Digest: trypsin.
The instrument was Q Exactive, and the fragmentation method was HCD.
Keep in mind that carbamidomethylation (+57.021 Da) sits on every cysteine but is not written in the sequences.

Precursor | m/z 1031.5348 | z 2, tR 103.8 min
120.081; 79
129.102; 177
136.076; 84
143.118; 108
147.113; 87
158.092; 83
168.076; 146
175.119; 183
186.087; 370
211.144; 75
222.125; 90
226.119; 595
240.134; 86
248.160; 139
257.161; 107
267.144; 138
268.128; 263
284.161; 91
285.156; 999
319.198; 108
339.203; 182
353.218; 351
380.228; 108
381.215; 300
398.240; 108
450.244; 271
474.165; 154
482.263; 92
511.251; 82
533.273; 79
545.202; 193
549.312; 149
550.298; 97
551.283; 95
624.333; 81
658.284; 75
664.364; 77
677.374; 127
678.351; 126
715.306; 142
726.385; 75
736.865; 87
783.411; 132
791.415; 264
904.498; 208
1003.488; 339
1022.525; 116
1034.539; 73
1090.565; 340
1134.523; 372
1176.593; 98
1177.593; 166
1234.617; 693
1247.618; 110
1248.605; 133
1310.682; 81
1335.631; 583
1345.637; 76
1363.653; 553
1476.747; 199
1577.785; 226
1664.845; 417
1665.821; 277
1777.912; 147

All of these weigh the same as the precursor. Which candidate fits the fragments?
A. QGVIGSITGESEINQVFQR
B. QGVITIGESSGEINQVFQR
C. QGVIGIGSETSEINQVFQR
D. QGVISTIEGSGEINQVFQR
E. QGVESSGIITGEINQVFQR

Choose D, QGVISTIEGSGEINQVFQR.

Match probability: 99%
Labelled peaks: 120.081: immonium F | 158.092: a2 | 168.076: b2-H2O | 175.119: y1 | 186.087: b2 | 257.161: a3 | 267.144: b3-H2O | 268.128: b3-NH3 | 285.156: b3 | 380.228: b4-H2O | 381.215: b4-NH3 | 398.240: b4 | 450.244: y3 | 549.312: y4 | 677.374: y5 | 791.415: y6 | 904.498: y7 | 1022.525: parent-H2O 2+ | 1090.565: y9 | 1177.593: y10 | 1234.617: y11 | 1345.637: y12-H2O | 1363.653: y12 | 1476.747: y13 | 1577.785: y14 | 1777.912: y16